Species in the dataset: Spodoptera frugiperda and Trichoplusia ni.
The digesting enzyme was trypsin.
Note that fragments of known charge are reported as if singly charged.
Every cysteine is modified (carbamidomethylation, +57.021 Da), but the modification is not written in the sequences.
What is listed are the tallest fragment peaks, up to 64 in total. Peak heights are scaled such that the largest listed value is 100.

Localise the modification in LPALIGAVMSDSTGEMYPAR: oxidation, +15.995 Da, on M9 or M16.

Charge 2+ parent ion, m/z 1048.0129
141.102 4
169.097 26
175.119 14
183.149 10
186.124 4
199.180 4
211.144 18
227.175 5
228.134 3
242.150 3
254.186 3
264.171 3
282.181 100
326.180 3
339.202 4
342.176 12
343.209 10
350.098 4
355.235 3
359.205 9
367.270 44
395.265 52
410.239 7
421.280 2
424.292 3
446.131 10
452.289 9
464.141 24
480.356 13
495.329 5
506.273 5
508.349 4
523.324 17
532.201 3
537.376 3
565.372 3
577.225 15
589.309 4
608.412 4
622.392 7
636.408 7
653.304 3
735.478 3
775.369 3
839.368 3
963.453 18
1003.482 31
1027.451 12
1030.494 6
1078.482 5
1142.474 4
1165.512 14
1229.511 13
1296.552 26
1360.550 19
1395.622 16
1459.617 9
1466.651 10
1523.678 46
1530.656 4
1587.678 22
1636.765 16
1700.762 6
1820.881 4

Site = M16; peptide = LPALIGAVMSDSTGEM[+15.9949]YPAR. y9 at 1027.451, y10 at 1142.474 and y11 at 1229.511 can be matched with the modification on M16, but not with it on M9.

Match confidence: firm, 99%
Assignments: internal-PA-CO = 141.102; internal-PA = 169.097; y1 = 175.119; a2 = 183.149; internal-LI-CO = 199.180; b2 = 211.144; internal-LI = 227.175; internal-GAV = 228.134; internal-IGA = 242.150; a3 = 254.186; b3-H2O = 264.171; b3 = 282.181; y3-NH3 = 326.180; y3 = 343.209; internal-ALIG = 355.235; a4 = 367.270; b4 = 395.265; internal-PALIG = 452.289; a5 = 480.356; y4 = 506.273; b5 = 508.349; internal-PALIGA = 523.324; a6 = 537.376; b6 = 565.372; y5-CH4SO = 589.309; a7 = 608.412; b7 = 636.408; y5 = 653.304; b8 = 735.478; y7-CH4SO = 775.369; y7 = 839.368; y9-CH4SO = 963.453; y9 = 1027.451; y10-CH4SO = 1078.482; y10 = 1142.474; y11-CH4SO = 1165.512; y11 = 1229.511; y12-CH4SO = 1296.552; y12 = 1360.550; y13-CH4SO = 1395.622; y13 = 1459.617; y14-CH4SO = 1466.651; y15-CH4SO = 1523.678; y14 = 1530.656; y15 = 1587.678; y16-CH4SO = 1636.765; y16 = 1700.762; y18-CH4SO = 1820.881